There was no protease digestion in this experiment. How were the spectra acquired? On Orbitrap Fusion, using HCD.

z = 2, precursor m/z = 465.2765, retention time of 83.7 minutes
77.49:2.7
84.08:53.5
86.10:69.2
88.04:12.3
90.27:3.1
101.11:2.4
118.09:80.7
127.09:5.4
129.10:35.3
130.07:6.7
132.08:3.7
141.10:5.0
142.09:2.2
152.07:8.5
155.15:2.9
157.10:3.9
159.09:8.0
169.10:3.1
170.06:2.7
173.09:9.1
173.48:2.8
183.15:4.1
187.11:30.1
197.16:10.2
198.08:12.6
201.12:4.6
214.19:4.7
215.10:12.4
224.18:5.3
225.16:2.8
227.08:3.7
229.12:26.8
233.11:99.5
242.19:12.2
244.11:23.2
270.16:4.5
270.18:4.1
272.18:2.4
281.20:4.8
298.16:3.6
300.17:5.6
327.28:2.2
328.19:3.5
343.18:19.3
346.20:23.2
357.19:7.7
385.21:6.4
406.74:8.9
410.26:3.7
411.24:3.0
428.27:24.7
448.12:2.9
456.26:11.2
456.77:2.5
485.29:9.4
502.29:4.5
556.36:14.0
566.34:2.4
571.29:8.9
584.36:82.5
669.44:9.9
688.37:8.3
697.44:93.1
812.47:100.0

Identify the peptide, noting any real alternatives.
KLWGVIDV, probability 99%

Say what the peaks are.
imm K-NH3	84.08
imm L/I	86.10
imm D	88.04
a1	101.11
y1	118.09
internal-GV-CO	129.10
internal-GV	157.10
imm W	159.09
internal-ID-CO	201.12
a2	214.19
y2-H2O	215.10
b2-H2O	224.18
b2-NH3	225.16
internal-ID	229.12
y2	233.11
b2	242.19
internal-WG	244.11
internal-GVI	270.18
internal-LW-CO	272.18
internal-LW	300.17
y3-H2O	328.19
internal-WGV	343.18
y3	346.20
internal-LWG	357.19
internal-GVID	385.21
b7^2	406.74
b3-H2O	410.26
b3-NH3	411.24
b3	428.27
internal-LWGV	456.26
b4	485.29
y5	502.29
a5	556.36
b5-H2O	566.34
b5	584.36
a6	669.44
y6	688.37
b6	697.44
b7	812.47

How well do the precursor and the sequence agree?
Compared with the calculated m/z (465.2764), the error amounts to +0.3 ppm.

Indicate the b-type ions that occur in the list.
b2, b3, b4, b5, b6 and b7.

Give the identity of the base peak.
Assignment for m/z 812.47: b7, i.e. the first 7 residues (KLWGVID), charge 1+.

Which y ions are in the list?
y1, y2, y3, y5 and y6.